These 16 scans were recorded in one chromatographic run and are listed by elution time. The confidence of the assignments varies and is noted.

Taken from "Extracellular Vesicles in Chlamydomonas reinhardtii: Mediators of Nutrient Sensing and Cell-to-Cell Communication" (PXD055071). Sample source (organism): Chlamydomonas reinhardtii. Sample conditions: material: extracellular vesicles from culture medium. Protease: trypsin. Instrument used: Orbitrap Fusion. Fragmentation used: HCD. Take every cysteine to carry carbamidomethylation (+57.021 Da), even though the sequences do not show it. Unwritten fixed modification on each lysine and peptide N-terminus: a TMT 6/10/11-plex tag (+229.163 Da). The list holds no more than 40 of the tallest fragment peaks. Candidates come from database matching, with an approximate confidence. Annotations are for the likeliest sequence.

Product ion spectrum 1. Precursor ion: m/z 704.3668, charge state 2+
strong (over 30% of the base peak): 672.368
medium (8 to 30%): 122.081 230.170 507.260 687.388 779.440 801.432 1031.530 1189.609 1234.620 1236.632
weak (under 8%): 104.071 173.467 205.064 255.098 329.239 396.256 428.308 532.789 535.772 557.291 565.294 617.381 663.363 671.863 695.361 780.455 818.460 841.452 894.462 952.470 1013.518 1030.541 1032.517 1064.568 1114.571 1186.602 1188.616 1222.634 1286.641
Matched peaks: 672.37 (p-CH4SO++), 779.44 (y7+), 230.17 (whole tag), 1031.53 (y9+), 507.26 (y9-H2O++), 565.29 (b3-CH4SO+), 894.46 (y8+), 695.36 (p-H2O++), 1013.52 (y9-H2O+)
Peptide matches:
  M[Oxidation]HDYLVATGR: 90%
PTMs: oxidation on M1 | Share of listed intensity explained: 47% | Species: Chlamydomonas reinhardtii

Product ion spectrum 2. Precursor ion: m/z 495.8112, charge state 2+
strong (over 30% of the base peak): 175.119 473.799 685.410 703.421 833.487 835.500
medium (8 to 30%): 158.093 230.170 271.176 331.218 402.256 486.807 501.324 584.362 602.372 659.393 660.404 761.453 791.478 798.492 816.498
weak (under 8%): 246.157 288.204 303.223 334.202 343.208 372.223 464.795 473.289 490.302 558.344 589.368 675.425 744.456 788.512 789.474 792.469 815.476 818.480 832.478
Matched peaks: 175.12 (y1+), 703.42 (b5+), 685.41 (b5-H2O+), 501.32 (b3+), 602.37 (b4+), 230.17 (whole tag), 660.40 (y6+), 486.81 (p-H2O++), 816.50 (b6+), 402.26 (b2+), 271.18 (y2-NH3+), 584.36 (b4-H2O+), 331.22 (b1+), 158.09 (y1-NH3+), 798.49 (b6-H2O+), 675.43 (a5+), 589.37 (y5+), 490.30 (y4+), 788.51 (a6+), 303.22 (a1+), 372.22 (y3-NH3+), 288.20 (y2+)
Peptide matches:
  TAVTTLR: 99%
PTMs: only the fixed ones | Share of listed intensity explained: 55%

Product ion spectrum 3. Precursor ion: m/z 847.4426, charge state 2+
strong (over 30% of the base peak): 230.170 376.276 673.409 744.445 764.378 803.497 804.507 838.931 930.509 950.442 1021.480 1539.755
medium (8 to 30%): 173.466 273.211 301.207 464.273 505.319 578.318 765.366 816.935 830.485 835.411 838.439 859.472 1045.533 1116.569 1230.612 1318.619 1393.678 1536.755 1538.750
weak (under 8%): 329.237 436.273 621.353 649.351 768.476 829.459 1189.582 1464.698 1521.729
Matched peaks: 950.44 (b7+), 744.45 (y5+), 673.41 (y4+), 764.38 (b5+), 230.17 (whole tag), 930.51 (y7+), 376.28 (y1+), 838.93 (p-NH3++), 1021.48 (b8+), 301.21 (b1+), 578.32 (b3+), 464.27 (b2+), 1116.57 (y9+), 1393.68 (y11+), 838.44 (p-H2O++), 1318.62 (b11+), 1230.61 (y10+), 859.47 (y6+), 505.32 (y2+), 1045.53 (y8+), 835.41 (b6+), 273.21 (a1+), 621.35 (a4+), 649.35 (b4+), 436.27 (a2+)
Peptide matches:
  AYNADADAPAEK: 99%
PTMs: only the fixed ones | Share of listed intensity explained: 74% | Species: Chlamydomonas reinhardtii

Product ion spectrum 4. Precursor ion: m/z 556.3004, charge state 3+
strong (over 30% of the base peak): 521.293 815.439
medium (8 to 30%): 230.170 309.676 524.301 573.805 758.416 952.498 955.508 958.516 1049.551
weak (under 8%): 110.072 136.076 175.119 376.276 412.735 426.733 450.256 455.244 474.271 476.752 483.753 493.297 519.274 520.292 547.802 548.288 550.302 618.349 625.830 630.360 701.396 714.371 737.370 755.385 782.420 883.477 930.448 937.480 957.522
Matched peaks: 521.29 (b3+), 815.44 (y9+), 952.50 (y10+), 758.42 (y8+), 1049.55 (y11+), 573.81 (y12++), 230.17 (whole tag), 175.12 (y1+), 630.36 (y6+), 455.24 (b7++), 450.26 (b2+), 426.73 (b6++), 493.30 (a3+), 618.35 (b4+), 136.08 (Imm-Y), 483.75 (b8++), 701.40 (y7+), 476.75 (y10++), 110.07 (Imm-H), 625.83 (b12++), 519.27 (b9++), 550.30 (p-H2O+++), 474.27 (y4+)
Peptide matches:
  YGAPPHGGAGVGLER: 99%
PTMs: only the fixed ones | Share of listed intensity explained: 73% | Species: Chlamydomonas reinhardtii

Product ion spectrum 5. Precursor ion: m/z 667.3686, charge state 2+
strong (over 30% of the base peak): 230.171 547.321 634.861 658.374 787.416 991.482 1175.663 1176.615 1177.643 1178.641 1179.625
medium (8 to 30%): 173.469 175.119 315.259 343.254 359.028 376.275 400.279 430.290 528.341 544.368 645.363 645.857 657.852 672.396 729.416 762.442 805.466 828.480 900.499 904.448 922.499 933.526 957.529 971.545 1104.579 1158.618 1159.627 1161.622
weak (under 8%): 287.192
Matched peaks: 787.42 (b7+), 230.17 (whole tag), 547.32 (y5+), 991.48 (y11+), 343.25 (b1+), 175.12 (y1+), 315.26 (a1+), 904.45 (y10+), 900.50 (b8+), 971.55 (b9+), 1159.63 (b11+), 430.29 (b2+)
Peptide matches:
  ISGGGADLATSR: 99%
PTMs: only the fixed ones | Share of listed intensity explained: 38% | Species: Chlamydomonas reinhardtii

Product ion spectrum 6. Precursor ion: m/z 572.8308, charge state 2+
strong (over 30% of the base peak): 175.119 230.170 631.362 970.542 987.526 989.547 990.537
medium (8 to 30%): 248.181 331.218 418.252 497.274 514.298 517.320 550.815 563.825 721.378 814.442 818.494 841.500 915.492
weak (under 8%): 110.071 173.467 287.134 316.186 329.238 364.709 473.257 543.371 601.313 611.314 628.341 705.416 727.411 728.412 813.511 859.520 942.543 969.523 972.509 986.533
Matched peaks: 631.36 (b4+), 175.12 (y1+), 970.54 (b7+), 230.17 (whole tag), 814.44 (y7+), 841.50 (b6+), 563.83 (p-H2O++), 517.32 (b3+), 497.27 (y4-NH3+), 418.25 (b2+), 514.30 (y4+), 331.22 (b1+), 728.41 (b5+), 628.34 (y5+), 611.31 (y5-NH3+), 727.41 (y6+), 287.13 (y2-NH3+), 942.54 (a7+)
Peptide matches:
  TSVNPLER: 99%
PTMs: only the fixed ones | Share of listed intensity explained: 49% | Species: Chlamydomonas reinhardtii

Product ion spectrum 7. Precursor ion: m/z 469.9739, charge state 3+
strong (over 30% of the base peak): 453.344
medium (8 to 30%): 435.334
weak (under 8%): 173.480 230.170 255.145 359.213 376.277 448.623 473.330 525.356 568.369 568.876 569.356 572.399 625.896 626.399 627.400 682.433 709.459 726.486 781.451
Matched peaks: 525.36 (y7++), 569.36 (b3+), 230.17 (whole tag), 359.21 (b1+), 568.88 (b6++), 726.49 (y4+), 709.46 (y4-NH3+), 682.43 (b4+), 255.15 (y2-NH3+)
Peptide matches:
  EPILPKPR: 90%
PTMs: only the fixed ones | Share of listed intensity explained: 14% | Species: Chlamydomonas reinhardtii

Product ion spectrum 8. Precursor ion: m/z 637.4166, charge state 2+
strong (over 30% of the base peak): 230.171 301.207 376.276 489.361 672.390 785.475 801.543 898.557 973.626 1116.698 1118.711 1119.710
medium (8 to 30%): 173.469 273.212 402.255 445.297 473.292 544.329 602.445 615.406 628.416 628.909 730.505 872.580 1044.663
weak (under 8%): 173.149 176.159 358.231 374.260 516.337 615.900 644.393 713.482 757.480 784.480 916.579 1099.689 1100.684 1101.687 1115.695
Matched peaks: 672.39 (b5+), 230.17 (whole tag), 785.48 (b6+), 376.28 (y1+), 973.63 (y7+), 489.36 (y2+), 898.56 (b7+), 301.21 (b1+), 801.54 (y5+), 473.29 (b3+), 544.33 (b4+), 872.58 (y6+), 730.51 (y4+), 628.91 (p-NH3++), 602.45 (y3+), 402.26 (b2+), 628.42 (p-H2O++), 273.21 (a1+), 445.30 (a3+), 644.39 (a5+), 713.48 (y4-NH3+), 374.26 (a2+), 516.34 (a4+), 757.48 (a6+)
Peptide matches:
  ATAAQILK: 98%
PTMs: only the fixed ones | Share of listed intensity explained: 62%

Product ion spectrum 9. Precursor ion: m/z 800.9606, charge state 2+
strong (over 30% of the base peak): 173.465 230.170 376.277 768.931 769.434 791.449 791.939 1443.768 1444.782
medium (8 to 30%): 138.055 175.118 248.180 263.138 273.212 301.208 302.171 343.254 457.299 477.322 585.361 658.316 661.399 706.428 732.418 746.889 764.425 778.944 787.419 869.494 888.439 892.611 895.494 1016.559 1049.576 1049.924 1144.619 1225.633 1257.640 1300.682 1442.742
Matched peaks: 230.17 (whole tag), 376.28 (y1+), 791.94 (p-H2O++), 706.43 (y4+), 732.42 (b5+), 869.49 (y5+), 895.49 (b6+), 1144.62 (y7+), 457.30 (b3+), 477.32 (y2+), 1016.56 (y6+), 585.36 (b4+), 273.21 (a1+), 301.21 (b1+), 1225.63 (b9+)
Peptide matches:
  AGVQFYTQTK: 99%
PTMs: only the fixed ones | Share of listed intensity explained: 39% | Species: Chlamydomonas reinhardtii

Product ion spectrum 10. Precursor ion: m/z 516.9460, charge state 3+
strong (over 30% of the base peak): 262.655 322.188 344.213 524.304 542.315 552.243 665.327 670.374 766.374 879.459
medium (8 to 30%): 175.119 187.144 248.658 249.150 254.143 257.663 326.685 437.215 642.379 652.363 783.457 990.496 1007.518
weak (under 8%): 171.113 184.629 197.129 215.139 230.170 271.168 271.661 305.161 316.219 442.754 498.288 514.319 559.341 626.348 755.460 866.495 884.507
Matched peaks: 670.37 (b4+), 766.37 (y6+), 322.19 (y2+), 344.21 (b1+), 665.33 (y5+), 879.46 (y7+), 552.24 (y4+), 524.30 (b3-H2O+), 542.32 (b3+), 437.22 (y3+), 783.46 (b5+), 187.14 (internal IT-CO), 642.38 (a4+), 1007.52 (y8+), 175.12 (y1+), 652.36 (b4-H2O+), 990.50 (y8-NH3+), 215.14 (internal IT), 305.16 (y2-NH3+), 866.50 (b6-H2O+), 230.17 (whole tag), 197.13 (internal IT-H2O), 514.32 (a3+), 884.51 (b6+), 316.22 (a1+), 755.46 (a5+)
Peptide matches:
  NPTQITLDDFR: 99%
PTMs: only the fixed ones | Share of listed intensity explained: 81% | Species: Chlamydomonas reinhardtii

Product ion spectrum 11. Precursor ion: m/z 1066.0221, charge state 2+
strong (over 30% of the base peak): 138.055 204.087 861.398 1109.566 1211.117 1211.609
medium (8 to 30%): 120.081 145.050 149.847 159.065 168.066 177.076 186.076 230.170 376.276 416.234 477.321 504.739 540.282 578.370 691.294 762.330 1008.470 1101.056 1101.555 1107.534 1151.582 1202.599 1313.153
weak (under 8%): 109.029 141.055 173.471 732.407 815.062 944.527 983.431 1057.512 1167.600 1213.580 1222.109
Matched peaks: 120.08 (Imm-F), 230.17 (whole tag), 540.28 (y4+), 1057.51 (p-NH3++), 944.53 (b7+), 983.43 (y8+)
Peptide matches:
  SGITNIEGFPCADYTTR: 60%

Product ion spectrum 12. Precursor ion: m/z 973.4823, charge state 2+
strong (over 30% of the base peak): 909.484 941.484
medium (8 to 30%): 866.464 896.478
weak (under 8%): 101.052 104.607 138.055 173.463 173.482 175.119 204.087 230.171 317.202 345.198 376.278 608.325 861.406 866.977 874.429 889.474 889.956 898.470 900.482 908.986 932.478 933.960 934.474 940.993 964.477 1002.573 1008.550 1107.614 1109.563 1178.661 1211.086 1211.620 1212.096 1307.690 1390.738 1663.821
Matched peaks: 941.48 (p-CH4SO++), 1008.55 (y9+), 964.48 (p-H2O++), 1178.66 (y11+), 230.17 (whole tag), 345.20 (b1+), 175.12 (y1+), 317.20 (a1+), 1390.74 (y13-CH4SO+), 1307.69 (y12+), 1107.61 (y10+), 608.33 (y5+)
Peptide matches:
  DM[Oxidation]M[Oxidation]EAVSSIIYAAQR: 90%
PTMs: oxidation on M2 and oxidation on M3 | Share of listed intensity explained: 41% | Species: Chlamydomonas reinhardtii

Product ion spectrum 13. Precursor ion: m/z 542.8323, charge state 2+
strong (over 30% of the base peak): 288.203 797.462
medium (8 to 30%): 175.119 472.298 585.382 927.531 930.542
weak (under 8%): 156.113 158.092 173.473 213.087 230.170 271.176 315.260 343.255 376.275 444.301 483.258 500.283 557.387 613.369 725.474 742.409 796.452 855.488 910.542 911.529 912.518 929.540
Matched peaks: 288.20 (y2+), 797.46 (b5+), 585.38 (b3+), 472.30 (b2+), 175.12 (y1+), 230.17 (whole tag), 343.26 (b1+), 271.18 (y2-NH3+), 557.39 (a3+), 613.37 (y5+), 742.41 (y6+), 315.26 (a1+), 910.54 (b6+), 500.28 (y4+), 483.26 (y4-NH3+), 158.09 (y1-NH3+), 213.09 (internal PD), 444.30 (a2+)
Peptide matches:
  LEIPDLR: 95%
PTMs: only the fixed ones | Share of listed intensity explained: 86% | Species: Chlamydomonas reinhardtii

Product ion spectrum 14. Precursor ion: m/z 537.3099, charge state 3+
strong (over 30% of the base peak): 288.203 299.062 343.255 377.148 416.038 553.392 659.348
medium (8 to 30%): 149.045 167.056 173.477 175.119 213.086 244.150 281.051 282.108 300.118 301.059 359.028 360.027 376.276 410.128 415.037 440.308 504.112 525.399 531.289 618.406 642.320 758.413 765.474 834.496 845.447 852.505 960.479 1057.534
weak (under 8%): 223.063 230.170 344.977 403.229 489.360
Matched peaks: 553.39 (b3+), 659.35 (y5+), 343.26 (b1+), 288.20 (y2+), 852.51 (b6+), 845.45 (y7+), 834.50 (b6-H2O+), 960.48 (y8+), 765.47 (b5+), 531.29 (y4+), 213.09 (internal PD), 525.40 (a3+), 282.11 (internal PDS-H2O), 642.32 (y5-NH3+), 1057.53 (y9+), 758.41 (y6+), 175.12 (y1+), 300.12 (internal PDS), 440.31 (b2+), 403.23 (y3+), 230.17 (whole tag)
Peptide matches:
  LPLPDSVQQDLR: 99%
PTMs: only the fixed ones | Share of listed intensity explained: 59%

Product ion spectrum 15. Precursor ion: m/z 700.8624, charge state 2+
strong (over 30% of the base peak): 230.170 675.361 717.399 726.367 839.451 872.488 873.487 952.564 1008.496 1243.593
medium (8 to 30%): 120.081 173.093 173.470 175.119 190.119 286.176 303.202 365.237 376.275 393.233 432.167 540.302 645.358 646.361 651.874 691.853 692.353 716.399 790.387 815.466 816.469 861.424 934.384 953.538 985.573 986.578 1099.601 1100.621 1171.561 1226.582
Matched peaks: 726.37 (b4+), 675.36 (y5+), 839.45 (b5+), 1008.50 (y8+), 230.17 (whole tag), 175.12 (y1+), 393.23 (b1+), 692.35 (p-NH3++), 861.42 (y7+), 540.30 (b2+), 120.08 (Imm-F), 365.24 (a1+), 432.17 (y3-NH3+), 691.85 (p-H2O++), 790.39 (y6+)
Peptide matches:
  YFADLICNR: 99%
PTMs: only the fixed ones | Share of listed intensity explained: 43% | Species: Chlamydomonas reinhardtii

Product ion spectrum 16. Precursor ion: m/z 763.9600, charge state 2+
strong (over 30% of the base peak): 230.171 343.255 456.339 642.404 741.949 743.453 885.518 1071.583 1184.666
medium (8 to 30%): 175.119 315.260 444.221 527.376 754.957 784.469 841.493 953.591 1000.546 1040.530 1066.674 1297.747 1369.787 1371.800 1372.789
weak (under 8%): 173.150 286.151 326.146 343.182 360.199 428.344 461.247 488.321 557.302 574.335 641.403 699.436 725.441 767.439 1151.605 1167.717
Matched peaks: 885.52 (y8+), 642.40 (b4+), 343.26 (b1+), 230.17 (whole tag), 1184.67 (y11+), 1071.58 (y10+), 743.45 (b5+), 456.34 (b2+), 784.47 (y7+), 953.59 (b7+), 315.26 (a1+), 754.96 (p-H2O++), 1000.55 (y9+), 175.12 (y1+), 527.38 (b3+), 1066.67 (b8+), 444.22 (y4-NH3+), 1167.72 (b9+), 725.44 (b5-H2O+), 428.34 (a2+), 461.25 (y4+), 767.44 (y7-NH3+), 360.20 (y3+), 574.34 (y5+), 286.15 (y2-NH3+), 557.30 (y5-NH3+)
Peptide matches:
  LLADTPLLTGQR: 99%
PTMs: only the fixed ones | Share of listed intensity explained: 83% | Species: Chlamydomonas reinhardtii